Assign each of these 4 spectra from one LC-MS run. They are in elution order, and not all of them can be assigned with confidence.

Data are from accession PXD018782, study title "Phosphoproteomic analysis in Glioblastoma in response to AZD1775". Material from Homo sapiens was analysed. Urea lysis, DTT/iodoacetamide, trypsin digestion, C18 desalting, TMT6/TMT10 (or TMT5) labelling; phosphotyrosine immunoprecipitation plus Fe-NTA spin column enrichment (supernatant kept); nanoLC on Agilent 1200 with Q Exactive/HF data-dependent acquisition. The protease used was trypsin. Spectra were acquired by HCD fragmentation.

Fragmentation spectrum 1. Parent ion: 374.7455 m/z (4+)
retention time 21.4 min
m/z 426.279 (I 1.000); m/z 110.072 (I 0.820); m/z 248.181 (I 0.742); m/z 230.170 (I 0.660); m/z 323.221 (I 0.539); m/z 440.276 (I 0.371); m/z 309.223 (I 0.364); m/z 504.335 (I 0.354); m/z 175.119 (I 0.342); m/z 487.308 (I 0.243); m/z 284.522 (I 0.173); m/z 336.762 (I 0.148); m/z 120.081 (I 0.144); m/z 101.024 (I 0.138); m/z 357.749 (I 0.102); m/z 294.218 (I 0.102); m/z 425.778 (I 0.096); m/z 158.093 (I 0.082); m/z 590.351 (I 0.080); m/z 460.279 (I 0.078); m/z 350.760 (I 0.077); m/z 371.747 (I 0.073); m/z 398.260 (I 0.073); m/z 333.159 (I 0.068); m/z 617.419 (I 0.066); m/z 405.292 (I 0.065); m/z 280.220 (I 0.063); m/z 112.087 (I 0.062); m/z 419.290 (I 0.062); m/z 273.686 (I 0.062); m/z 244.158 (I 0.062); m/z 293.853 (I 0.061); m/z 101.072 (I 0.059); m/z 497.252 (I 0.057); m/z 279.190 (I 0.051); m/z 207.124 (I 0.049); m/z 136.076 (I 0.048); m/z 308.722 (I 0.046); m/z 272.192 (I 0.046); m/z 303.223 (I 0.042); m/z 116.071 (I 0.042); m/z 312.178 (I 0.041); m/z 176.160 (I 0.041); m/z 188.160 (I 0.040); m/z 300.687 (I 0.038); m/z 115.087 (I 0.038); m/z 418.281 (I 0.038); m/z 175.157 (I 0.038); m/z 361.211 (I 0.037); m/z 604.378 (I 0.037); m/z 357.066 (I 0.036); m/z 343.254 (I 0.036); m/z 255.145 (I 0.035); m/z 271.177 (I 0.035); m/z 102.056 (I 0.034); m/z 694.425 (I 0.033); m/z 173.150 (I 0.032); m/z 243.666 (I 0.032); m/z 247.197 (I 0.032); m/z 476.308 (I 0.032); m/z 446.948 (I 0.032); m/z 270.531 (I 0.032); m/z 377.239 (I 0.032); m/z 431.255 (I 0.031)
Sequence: none found

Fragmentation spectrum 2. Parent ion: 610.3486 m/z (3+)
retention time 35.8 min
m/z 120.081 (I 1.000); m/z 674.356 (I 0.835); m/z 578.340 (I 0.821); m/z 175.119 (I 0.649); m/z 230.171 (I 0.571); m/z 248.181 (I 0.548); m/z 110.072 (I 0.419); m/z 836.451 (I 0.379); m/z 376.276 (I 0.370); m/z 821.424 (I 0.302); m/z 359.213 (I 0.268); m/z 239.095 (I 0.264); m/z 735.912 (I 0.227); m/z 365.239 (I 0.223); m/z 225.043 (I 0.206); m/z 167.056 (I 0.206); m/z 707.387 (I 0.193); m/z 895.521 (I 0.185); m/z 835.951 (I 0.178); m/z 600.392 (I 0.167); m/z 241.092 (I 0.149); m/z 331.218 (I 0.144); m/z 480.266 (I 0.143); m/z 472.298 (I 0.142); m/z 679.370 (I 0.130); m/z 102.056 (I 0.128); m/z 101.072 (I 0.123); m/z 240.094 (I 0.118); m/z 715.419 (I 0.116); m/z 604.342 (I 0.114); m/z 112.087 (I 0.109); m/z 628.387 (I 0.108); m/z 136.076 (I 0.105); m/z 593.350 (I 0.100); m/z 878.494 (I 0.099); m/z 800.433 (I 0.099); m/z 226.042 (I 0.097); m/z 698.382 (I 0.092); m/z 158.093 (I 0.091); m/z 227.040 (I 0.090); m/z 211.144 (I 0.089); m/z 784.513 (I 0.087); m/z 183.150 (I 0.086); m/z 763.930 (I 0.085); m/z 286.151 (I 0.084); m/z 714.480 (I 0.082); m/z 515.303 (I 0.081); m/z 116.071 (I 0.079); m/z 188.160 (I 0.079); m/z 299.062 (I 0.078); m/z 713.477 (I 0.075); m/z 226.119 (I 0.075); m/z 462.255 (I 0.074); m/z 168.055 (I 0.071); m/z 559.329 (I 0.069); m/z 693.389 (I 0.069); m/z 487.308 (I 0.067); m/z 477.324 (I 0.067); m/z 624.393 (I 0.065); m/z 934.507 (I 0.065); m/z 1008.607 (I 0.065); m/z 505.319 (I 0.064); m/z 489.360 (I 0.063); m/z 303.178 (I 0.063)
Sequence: [TMT6plex]-TLDLQEQLQSLRR (35%)
Fragment matches: 175.119 y1, 331.218 b1, 559.329 b3, 158.093 y1-NH3, 101.072 Imm-Q, 102.056 Imm-E, 112.087 Imm-R-NH3, 230.171 tag ion

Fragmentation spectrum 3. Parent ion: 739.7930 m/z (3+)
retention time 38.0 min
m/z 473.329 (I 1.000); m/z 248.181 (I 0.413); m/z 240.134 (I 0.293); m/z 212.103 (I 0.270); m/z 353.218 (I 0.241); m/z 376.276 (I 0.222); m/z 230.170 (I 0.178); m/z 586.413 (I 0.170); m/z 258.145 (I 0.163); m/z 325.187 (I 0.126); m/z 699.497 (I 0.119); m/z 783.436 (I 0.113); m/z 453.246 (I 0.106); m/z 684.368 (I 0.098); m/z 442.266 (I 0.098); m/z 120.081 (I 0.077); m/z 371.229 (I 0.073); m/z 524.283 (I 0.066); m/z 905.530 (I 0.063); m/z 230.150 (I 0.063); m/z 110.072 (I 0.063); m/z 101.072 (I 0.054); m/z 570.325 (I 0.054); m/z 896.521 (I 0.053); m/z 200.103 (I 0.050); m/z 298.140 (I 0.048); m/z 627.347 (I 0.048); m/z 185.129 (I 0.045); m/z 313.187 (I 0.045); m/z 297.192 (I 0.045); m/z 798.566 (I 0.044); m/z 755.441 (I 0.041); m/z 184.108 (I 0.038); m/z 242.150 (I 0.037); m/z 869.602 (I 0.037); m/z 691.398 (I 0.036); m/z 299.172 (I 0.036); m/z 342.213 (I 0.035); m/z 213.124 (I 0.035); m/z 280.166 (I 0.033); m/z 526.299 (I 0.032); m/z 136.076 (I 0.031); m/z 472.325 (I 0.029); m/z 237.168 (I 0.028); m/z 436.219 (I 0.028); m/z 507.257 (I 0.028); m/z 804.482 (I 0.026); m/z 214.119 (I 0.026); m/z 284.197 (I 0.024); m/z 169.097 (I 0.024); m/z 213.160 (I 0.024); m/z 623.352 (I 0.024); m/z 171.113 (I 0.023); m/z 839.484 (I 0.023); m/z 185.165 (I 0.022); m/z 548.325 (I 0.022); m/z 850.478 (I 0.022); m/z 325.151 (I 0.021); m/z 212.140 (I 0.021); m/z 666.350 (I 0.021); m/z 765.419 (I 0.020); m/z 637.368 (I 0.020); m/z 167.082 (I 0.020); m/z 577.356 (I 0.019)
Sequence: [TMT6plex]-MDAPRLPVRPGVLLPK[TMT6plex] (50%)
Fragment matches: 376.276 y1, 473.329 y2, 237.168 y2²⁺, 586.413 y3, 699.497 y4, 798.566 y5, 230.170 tag ion

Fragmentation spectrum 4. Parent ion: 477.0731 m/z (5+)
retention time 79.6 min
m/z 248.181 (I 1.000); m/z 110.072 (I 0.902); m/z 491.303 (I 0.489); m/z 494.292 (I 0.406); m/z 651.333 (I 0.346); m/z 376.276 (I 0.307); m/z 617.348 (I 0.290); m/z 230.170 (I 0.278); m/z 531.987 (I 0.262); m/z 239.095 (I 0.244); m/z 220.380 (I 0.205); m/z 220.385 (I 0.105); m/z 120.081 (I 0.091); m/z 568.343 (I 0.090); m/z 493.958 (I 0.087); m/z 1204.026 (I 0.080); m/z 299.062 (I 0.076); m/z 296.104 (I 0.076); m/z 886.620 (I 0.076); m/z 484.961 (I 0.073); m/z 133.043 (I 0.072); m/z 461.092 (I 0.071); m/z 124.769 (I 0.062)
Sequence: no confident match